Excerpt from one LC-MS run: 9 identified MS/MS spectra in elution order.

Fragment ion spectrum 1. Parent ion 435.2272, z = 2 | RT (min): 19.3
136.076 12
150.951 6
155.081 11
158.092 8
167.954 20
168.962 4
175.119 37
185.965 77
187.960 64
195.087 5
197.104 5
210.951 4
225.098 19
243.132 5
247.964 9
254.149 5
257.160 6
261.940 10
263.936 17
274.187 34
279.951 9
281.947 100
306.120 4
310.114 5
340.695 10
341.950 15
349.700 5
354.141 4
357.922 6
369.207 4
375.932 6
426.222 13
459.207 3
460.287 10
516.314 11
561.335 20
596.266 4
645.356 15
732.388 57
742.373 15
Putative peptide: HSELEVR
Assignment confidence: 0.99
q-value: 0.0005 | Neutral mass: 868.440 Da
What each peak is: 175.119 (y1+) | 274.187 (y2+) | 516.314 (y4+) | 645.356 (y5+) | 732.388 (y6+) | 225.098 (b2+) | 354.141 (b3+) | 596.266 (b5+) | 158.092 (y1-NH3+) | 257.160 (y2-NH3+) | 197.104 (a2+) | 426.222 (p-H2O++) | 459.207 (internal SELE)

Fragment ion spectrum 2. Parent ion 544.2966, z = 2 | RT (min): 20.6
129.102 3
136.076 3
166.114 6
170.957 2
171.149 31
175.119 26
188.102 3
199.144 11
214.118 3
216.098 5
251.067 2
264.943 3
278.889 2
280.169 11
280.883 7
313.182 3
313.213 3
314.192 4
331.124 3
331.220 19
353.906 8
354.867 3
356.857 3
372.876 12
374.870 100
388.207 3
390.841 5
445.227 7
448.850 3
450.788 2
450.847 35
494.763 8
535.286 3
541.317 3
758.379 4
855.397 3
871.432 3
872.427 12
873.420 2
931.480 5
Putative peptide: VVNTDIDRR
Assignment confidence: 0.99
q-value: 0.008 | Neutral mass: 1086.579 Da
What each peak is: 175.119 (y1+) | 331.220 (y2+) | 280.169 (y4++) | 388.207 (y6++) | 445.227 (y7++) | 494.763 (y8++) | 199.144 (b2+) | 314.192 (y2-NH3+) | 541.317 (y4-H2O+) | 758.379 (y6-NH3+) | 871.432 (y7-H2O+) | 872.427 (y7-NH3+) | 171.149 (a2+) | 535.286 (p-H2O++) | 331.124 (internal NTD)

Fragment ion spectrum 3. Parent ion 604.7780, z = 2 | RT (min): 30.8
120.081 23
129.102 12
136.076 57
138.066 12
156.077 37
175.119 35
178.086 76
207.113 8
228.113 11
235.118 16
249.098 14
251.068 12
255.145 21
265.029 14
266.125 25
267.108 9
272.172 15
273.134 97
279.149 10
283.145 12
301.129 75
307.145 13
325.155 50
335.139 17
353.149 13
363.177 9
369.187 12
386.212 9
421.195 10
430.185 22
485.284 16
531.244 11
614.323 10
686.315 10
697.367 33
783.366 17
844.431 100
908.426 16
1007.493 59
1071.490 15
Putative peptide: HYFM[+15.9949]EVNPR
Assignment confidence: 0.99
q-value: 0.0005 | Neutral mass: 1207.541 Da
What each peak is: 175.119 (y1+) | 272.172 (y2+) | 386.212 (y3+) | 485.284 (y4+) | 614.323 (y5+) | 908.426 (y7+) | 1071.490 (y8+) | 301.129 (b2+) | 255.145 (y2-NH3+) | 369.187 (y3-NH3+) | 697.367 (y6-CH4SO+) | 844.431 (y7-CH4SO+) | 1007.493 (y8-CH4SO+) | 430.185 (b3-H2O+) | 273.134 (a2+) | 120.081 (imm F) | 136.076 (imm Y)

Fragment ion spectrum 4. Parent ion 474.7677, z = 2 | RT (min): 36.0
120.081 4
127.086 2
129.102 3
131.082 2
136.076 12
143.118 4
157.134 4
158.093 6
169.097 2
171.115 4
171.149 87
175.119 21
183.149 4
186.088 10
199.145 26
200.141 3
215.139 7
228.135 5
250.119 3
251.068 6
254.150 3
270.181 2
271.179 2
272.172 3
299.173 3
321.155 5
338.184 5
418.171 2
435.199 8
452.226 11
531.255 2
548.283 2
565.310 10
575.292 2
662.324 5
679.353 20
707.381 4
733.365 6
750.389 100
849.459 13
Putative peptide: VVANINYR
Assignment confidence: 0.99
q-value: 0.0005 | Neutral mass: 947.521 Da
What each peak is: 175.119 (y1+) | 338.184 (y2+) | 452.226 (y3+) | 565.310 (y4+) | 679.353 (y5+) | 750.389 (y6+) | 849.459 (y7+) | 199.145 (b2+) | 270.181 (b3+) | 158.093 (y1-NH3+) | 321.155 (y2-NH3+) | 435.199 (y3-NH3+) | 548.283 (y4-NH3+) | 662.324 (y5-NH3+) | 733.365 (y6-NH3+) | 171.149 (a2+) | 143.118 (internal VA-CO) | 171.115 (internal VA) | 186.088 (internal AN) | 200.141 (internal NI-CO) | 228.135 (internal NI) | 299.173 (internal ANI) | 136.076 (imm Y)

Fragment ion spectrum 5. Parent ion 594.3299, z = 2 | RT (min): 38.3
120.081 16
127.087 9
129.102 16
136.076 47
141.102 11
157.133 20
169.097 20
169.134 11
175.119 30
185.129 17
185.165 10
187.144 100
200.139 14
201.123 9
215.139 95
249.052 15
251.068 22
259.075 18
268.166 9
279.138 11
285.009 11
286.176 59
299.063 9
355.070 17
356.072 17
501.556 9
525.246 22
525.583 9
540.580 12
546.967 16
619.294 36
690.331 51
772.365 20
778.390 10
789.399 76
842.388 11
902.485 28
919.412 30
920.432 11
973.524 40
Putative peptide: TLAIVAGSHYR
Assignment confidence: 0.99
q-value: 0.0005 | Neutral mass: 1186.645 Da
What each peak is: 175.119 (y1+) | 619.294 (y5+) | 690.331 (y6+) | 789.399 (y7+) | 902.485 (y8+) | 973.524 (y9+) | 215.139 (b2+) | 286.176 (b3+) | 268.166 (b3-H2O+) | 187.144 (a2+) | 157.133 (internal LA-CO) | 185.129 (internal LA) | 136.076 (imm Y)

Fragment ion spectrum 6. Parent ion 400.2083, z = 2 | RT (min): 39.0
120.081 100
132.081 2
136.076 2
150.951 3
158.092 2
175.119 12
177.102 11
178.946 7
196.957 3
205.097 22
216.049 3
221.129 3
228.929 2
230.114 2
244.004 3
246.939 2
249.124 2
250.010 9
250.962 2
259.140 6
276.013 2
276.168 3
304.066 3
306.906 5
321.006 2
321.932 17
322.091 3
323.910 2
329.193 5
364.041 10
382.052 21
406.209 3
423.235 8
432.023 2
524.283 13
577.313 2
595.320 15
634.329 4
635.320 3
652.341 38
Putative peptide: FGATFTR
Assignment confidence: 0.99
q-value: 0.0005 | Neutral mass: 798.402 Da
What each peak is: 175.119 (y1+) | 276.168 (y2+) | 423.235 (y3+) | 524.283 (y4+) | 595.320 (y5+) | 652.341 (y6+) | 205.097 (b2+) | 158.092 (y1-NH3+) | 259.140 (y2-NH3+) | 406.209 (y3-NH3+) | 577.313 (y5-H2O+) | 634.329 (y6-H2O+) | 635.320 (y6-NH3+) | 177.102 (a2+) | 221.129 (internal TF-CO) | 230.114 (internal GAT) | 249.124 (internal TF) | 120.081 (imm F)

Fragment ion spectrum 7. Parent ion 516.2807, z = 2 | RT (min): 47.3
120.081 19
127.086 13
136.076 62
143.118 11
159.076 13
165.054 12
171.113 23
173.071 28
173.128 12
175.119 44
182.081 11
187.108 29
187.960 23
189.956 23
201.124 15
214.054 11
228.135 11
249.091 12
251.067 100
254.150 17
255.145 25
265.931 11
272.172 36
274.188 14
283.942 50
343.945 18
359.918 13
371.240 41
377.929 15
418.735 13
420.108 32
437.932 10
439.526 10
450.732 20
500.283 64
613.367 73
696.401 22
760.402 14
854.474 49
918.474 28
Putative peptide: IGTM[+15.9949]IEVPR
Assignment confidence: 0.99
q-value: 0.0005 | Neutral mass: 1030.547 Da
What each peak is: 175.119 (y1+) | 272.172 (y2+) | 371.240 (y3+) | 500.283 (y4+) | 613.367 (y5+) | 918.474 (y8+) | 171.113 (b2+) | 255.145 (y2-NH3+) | 696.401 (y6-CH4SO+) | 854.474 (y8-CH4SO+) | 450.732 (y8-H2O++) | 254.150 (b3-H2O+) | 143.118 (a2+)

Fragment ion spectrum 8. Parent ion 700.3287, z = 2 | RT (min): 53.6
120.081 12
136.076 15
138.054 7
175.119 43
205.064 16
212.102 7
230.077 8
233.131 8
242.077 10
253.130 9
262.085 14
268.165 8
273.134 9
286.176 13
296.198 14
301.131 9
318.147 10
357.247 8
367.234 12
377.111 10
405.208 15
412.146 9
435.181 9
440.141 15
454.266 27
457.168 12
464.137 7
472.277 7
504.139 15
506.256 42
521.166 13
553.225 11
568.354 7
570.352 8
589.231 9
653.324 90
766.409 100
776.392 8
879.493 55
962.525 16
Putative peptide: GSDNM[+15.9949]ILFTTER
Assignment confidence: 0.99
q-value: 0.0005 | Neutral mass: 1398.643 Da
What each peak is: 175.119 (y1+) | 405.208 (y3+) | 506.256 (y4+) | 653.324 (y5+) | 766.409 (y6+) | 879.493 (y7+) | 521.166 (b5+) | 962.525 (y8-CH4SO+) | 242.077 (b3-H2O+) | 457.168 (b5-CH4SO+) | 504.139 (b5-NH3+) | 230.077 (internal DN) | 262.085 (internal NM[+15.9949]) | 377.111 (internal DNM[+15.9949]) | 120.081 (imm F)

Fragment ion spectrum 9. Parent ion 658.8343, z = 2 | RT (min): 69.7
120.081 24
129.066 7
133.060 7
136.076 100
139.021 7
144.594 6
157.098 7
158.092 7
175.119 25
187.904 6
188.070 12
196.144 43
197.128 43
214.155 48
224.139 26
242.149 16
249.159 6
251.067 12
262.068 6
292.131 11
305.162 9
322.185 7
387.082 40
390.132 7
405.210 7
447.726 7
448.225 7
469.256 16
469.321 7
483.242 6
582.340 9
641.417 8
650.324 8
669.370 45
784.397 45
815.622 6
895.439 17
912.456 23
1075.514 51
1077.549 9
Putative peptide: QLYQDSLFFR
Assignment confidence: 0.99
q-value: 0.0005 | Neutral mass: 1315.654 Da
What each peak is: 175.119 (y1+) | 322.185 (y2+) | 469.256 (y3+) | 582.340 (y4+) | 669.370 (y5+) | 784.397 (y6+) | 912.456 (y7+) | 1075.514 (y8+) | 242.149 (b2+) | 405.210 (b3+) | 158.092 (y1-NH3+) | 305.162 (y2-NH3+) | 895.439 (y7-NH3+) | 447.726 (y7-H2O++) | 224.139 (b2-H2O+) | 214.155 (a2+) | 650.324 (p-NH3++) | 292.131 (internal YQ) | 120.081 (imm F) | 136.076 (imm Y) | 448.225 (y7-H2O++ M+1)

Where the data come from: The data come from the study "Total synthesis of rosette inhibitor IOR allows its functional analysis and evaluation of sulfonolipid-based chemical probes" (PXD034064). Enzyme used for proteolysis: trypsin.